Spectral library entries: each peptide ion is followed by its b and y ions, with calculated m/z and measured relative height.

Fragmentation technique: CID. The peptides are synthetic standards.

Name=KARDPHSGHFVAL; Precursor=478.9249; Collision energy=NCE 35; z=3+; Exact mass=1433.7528
132.102(1) [y1]|200.139(1) [b2]|203.139(12) [y2]|236.137(1) [b4++]|284.664(1) [b5++]|302.207(1) [y3]|
322.182(1) [y6++]|353.193(2) [b6++]|356.240(1) [b3]|396.709(1) [b7++]|425.220(1) [b8++]|434.227(3) [y8++]|
449.276(1) [y4]|471.267(100) [b4]|482.754(2) [y9++]|493.749(5) [b9++]|540.267(1) [y10++]|567.284(9) [b10++]|
586.335(1) [y5]|616.818(75) [b11++]|618.318(2) [y11++]|643.356(2) [y6]|652.336(27) [b12++]|653.836(5) [y12++]|
705.379(1) [b6]|730.388(4) [y7]|792.411(1) [b7]|849.433(1) [b8]|867.447(1) [y8]|964.500(1) [y9]|
1079.527(1) [y10]

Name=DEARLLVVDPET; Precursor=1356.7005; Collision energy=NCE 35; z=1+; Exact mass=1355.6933
472.215(1) [b4]|560.256(1) [y5]|585.299(1) [b5]|659.325(1) [y6]|698.383(1) [b6]|772.409(1) [y7]|
797.452(1) [b7]|885.493(1) [y8]|896.520(9) [b8]|1011.547(100) [b9]|1041.594(1) [y9]|1108.600(1) [b10]|
1112.631(7) [y10]|1237.642(3) [b11]|1241.674(4) [y11]

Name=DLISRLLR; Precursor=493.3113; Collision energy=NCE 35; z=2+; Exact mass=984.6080
175.119(8) [y1]|229.118(5) [b2]|279.198(1) [y4++]|288.203(1) [y2]|293.171(1) [b5++]|322.714(1) [y5++]|
342.202(1) [b3]|349.713(1) [b6++]|379.256(3) [y6++]|401.287(3) [y3]|406.255(1) [b7++]|429.234(1) [b4]|
435.798(100) [y7++]|557.388(1) [y4]|585.336(3) [b5]|644.420(2) [y5]|698.420(3) [b6]|757.504(1) [y6]|
811.504(14) [b7]

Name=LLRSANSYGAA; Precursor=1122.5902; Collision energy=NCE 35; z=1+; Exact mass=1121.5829
381.177(3) [y4]|383.277(14) [b3]|468.209(1) [y5]|470.309(9) [b4]|541.346(5) [b5]|582.252(5) [y6]|
653.289(2) [y7]|655.389(27) [b6]|740.321(4) [y8]|742.421(16) [b7]|896.422(24) [y9]|905.484(13) [b8]|
962.505(23) [b9]|1009.506(11) [y10]|1033.542(100) [b10]